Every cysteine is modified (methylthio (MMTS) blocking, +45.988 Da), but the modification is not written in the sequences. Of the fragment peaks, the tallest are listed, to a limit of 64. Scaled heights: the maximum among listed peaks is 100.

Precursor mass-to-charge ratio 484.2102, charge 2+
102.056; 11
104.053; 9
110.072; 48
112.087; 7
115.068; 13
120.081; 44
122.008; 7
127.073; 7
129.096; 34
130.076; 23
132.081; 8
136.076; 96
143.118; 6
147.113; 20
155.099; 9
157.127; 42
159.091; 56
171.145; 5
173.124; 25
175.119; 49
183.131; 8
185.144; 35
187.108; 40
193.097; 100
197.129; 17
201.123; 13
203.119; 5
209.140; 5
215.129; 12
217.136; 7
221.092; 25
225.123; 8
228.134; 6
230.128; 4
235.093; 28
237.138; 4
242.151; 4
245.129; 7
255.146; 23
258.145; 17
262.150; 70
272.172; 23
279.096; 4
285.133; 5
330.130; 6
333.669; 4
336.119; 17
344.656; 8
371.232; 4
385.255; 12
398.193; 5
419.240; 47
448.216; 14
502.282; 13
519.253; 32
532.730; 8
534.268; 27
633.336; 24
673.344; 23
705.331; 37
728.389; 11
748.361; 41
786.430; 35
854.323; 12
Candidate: LCWAADSR
Probability: 0.99
PTMs: only the fixed ones; Calculated mass: 966.4052 Da; Explained intensity: 23%; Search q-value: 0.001
Assignments: 112.09 is imm(R-NH3); 159.09 is imm(W); 175.12 is y1; 235.09 is a2; 262.15 is y2; 344.66 is y6-NH3++; 448.22 is y4; 519.25 is y5; 705.33 is y6; 854.32 is y7
Likely co-fragmented peptide: GYDVDFPR (2+, m/z 484.73): 221.09 is b2; 272.17 is y2; 336.12 is b3; 419.24 is y3; 534.27 is y4; 633.34 is y5; 748.36 is y6

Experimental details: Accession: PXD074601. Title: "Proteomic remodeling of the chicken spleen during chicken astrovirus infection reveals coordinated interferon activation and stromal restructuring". The sample was obtained from Gallus gallus. The proteins were cleaved with trypsin. Run on Q Exactive.